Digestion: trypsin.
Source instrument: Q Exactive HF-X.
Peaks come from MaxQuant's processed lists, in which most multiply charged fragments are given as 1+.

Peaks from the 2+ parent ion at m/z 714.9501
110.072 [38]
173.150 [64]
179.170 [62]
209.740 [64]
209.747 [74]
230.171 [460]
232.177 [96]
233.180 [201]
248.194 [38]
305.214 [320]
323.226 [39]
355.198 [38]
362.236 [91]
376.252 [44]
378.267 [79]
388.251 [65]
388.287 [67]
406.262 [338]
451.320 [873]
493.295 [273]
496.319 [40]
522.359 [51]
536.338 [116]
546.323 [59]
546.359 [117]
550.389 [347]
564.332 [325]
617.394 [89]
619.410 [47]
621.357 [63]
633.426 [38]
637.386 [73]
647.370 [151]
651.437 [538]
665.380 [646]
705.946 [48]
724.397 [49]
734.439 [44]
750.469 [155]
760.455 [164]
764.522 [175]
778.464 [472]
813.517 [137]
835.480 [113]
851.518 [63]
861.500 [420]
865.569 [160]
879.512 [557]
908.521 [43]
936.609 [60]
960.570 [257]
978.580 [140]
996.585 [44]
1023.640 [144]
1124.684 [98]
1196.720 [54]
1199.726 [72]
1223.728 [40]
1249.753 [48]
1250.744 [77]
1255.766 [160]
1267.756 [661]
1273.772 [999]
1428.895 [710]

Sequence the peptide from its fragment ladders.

At charge 2+, a precursor m/z of 714.9501 gives a neutral mass of 1427.886 Da.

y series read C-terminus first; origin at water plus a proton (19.018):
y1 451.320: +432.302 = K(+304.21)
y2 550.389: +99.069 = V
y3 651.437: +101.048 = T
y4 764.522: +113.085 = L/I
y5 865.569: +101.047 = T
y6 936.609: +71.040 = A
y7 1023.640: +87.031 = S
Spacing between the final y ion and MH+: 405.25 = T with the terminal +304.21

b ions read from the N-terminal end; the starting point is a proton (1.007):
b1 406.262: +405.255 = T with the terminal +304.21
b2 493.295: +87.033 = S
b3 564.332: +71.037 = A
b4 665.380: +101.048 = T
b5 778.464: +113.084 = L/I
b6 879.512: +101.048 = T
b7 978.580: +99.068 = V
Spacing between the final b ion and MH+ minus water: 432.30 = K(+304.21)

Record: peptide [TMTpro]-TSATLTVK[TMTpro], matched; mass 1427.884 Da, calculated. The masses do not tell L from I, so that choice is not read from the ladders.

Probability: 99%
Marked peaks:
- 305.21: cleaved tag
- 378.27: a1
- 406.26: b1
- 451.32: y1
- 493.30: b2
- 536.34: a3
- 546.32: b3-18
- 550.39: y2
- 564.33: b3
- 633.43: y3-18
- 637.39: a4
- 647.37: b4-18
- 651.44: y3
- 665.38: b4
- 705.95: p-18^2
- 750.47: a5
- 760.46: b5-18
- 764.52: y4
- 778.46: b5
- 851.52: a6
- 861.50: b6-18
- 865.57: y5
- 879.51: b6
- 936.61: y6
- 960.57: b7-18
- 978.58: b7
- 1023.64: y7
- 1428.90: p